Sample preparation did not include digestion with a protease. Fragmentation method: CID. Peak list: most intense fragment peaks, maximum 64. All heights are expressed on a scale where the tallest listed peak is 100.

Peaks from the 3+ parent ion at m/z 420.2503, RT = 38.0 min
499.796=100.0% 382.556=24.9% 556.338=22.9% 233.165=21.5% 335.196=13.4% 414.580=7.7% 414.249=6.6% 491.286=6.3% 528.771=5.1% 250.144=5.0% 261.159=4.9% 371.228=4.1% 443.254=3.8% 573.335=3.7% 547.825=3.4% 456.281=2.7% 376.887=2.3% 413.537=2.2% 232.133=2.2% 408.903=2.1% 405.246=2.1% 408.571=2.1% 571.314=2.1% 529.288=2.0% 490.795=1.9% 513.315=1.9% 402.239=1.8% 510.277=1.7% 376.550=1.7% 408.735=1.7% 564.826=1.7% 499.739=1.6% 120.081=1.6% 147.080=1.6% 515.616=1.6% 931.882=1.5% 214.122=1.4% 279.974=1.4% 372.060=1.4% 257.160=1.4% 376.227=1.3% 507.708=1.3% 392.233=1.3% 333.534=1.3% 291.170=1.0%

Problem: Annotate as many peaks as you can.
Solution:
  513.315 y_4
  257.160 y_4++
  392.233 y_6++ +RN
  456.281 y_7++ +K
  499.796 y_8++ +S
  333.534 y_8+++
  556.338 y_9++ +L
  371.228 y_9+++
  261.159 b_2 +FL
  490.795 y_8-H2O++
  547.825 y_9-NH3++
  491.286 b_8-H2O++
  233.165 a_2
  414.249 prec-H2O+++
  120.081 imm. F
  414.580 prec-H2O+++ isotope

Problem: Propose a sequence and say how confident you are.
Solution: FLSKRNPRQI (confidence 99%)